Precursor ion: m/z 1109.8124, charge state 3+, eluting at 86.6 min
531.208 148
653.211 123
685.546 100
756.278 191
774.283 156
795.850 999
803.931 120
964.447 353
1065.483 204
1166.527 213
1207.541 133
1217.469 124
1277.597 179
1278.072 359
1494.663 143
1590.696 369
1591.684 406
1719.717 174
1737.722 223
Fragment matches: 795.850 [y13^2+], 1591.684 [b16-H2O], 1590.696 [y13], 1737.722 [b17], 1166.527 [y9], 1065.483 [y8], 756.278 [b7-H2O], 1277.597 [y23^2+], 1719.717 [b17-H2O], 774.283 [b7], 531.208 [b5]
Best match: EGDTQNEPSGEAHSLGQPPDDTPYEWDLDK
Certainty: low
Close rivals: none
Precursor neutral mass: 3326.415 Da

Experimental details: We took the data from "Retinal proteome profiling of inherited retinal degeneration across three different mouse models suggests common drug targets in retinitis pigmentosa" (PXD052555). The origin of the sample is Mus musculus. Recorded for this sample: material: retina; genotype: wild type; health: healthy; time: postnatal day 38; setting: dark rearing to postnatal day 28, then cyclic light rearing for 9 days; sex: male. Proteolysis: trypsin. MS/MS on Q Exactive, fragmentation by HCD.